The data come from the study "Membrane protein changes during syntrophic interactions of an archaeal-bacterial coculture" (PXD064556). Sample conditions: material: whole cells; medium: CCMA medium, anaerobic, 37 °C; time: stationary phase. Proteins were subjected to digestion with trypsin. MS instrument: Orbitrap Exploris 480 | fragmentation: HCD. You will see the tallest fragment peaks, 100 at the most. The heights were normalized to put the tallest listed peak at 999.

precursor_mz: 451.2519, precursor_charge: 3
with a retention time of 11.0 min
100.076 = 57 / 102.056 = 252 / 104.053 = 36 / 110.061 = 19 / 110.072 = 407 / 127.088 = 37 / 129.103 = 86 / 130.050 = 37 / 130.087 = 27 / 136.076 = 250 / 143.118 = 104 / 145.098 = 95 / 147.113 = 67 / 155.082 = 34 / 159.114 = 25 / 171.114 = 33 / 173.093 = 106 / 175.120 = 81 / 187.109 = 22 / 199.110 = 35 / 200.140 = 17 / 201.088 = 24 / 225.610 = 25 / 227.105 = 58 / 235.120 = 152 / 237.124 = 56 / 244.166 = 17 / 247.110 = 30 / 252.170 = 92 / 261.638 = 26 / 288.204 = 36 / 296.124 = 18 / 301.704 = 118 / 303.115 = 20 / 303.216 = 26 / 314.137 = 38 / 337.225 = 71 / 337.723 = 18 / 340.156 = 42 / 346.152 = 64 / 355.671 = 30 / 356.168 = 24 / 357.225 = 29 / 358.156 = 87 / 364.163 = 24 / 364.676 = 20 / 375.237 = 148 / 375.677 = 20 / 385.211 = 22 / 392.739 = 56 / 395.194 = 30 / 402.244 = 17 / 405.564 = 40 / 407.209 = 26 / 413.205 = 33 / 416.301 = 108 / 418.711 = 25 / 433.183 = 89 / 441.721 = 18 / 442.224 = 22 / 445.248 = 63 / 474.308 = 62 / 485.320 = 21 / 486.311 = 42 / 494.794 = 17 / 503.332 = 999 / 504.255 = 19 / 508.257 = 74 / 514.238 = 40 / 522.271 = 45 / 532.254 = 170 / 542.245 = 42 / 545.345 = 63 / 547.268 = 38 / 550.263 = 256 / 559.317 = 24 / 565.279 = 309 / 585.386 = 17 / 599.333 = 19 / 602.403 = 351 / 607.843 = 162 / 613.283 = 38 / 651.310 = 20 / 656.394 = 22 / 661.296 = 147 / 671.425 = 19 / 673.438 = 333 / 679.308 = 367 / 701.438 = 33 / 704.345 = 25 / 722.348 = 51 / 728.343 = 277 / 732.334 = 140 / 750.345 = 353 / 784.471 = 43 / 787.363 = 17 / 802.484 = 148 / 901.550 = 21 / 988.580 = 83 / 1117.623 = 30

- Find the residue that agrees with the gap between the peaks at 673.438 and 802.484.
  That is a gap of 129.046, so it matches glutamate (E) (residue mass 129.043).

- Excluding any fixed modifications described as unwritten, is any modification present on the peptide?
  No modification to report.

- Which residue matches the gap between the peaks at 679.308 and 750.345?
  The interval measures 71.037 and matches alanine (A), residue mass 71.037.

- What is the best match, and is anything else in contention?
  1. HPESVEAVSLRK (99%)

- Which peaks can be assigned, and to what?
  102.056 = E immonium; 110.072 = H immonium; 129.103 = y1-H2O; 130.087 = y1-NH3; 143.118 = int AV-CO; 147.113 = y1; 159.114 = int SV-CO; 171.114 = int AV; 173.093 = int EA-CO; 187.109 = int SV; 199.110 = int PE-CO; 200.140 = y3-NH3++; 201.088 = int EA; 227.105 = int PE; 235.120 = b2; 252.170 = y4++; 296.124 = int PES-H2O; 301.704 = y5++; 303.216 = y2; 314.137 = int PES; 337.225 = y6++; 340.156 = b6++; 346.152 = b3-H2O; 357.225 = int SLR; 364.163 = b3; 375.677 = b7++; 392.739 = y7-H2O++; 405.564 = y11+++; 413.205 = int PESV; 416.301 = y3; 433.183 = b4-H2O; 445.248 = precursor-H2O+++; 485.320 = y4-H2O; 486.311 = y4-NH3; 494.794 = y9++; 503.332 = y4; 522.271 = a5; 532.254 = b5-H2O; 542.245 = int PESVE; 550.263 = b5; 559.317 = y10++; 599.333 = y11-NH3++; 602.403 = y5; 607.843 = y11++; 613.283 = int PESVEA; 651.310 = a6; 661.296 = b6-H2O; 673.438 = y6; 679.308 = b6; 722.348 = a7; 732.334 = b7-H2O; 750.345 = b7; 784.471 = y7-H2O; 802.484 = y7; 901.550 = y8; 988.580 = y9; 1117.623 = y10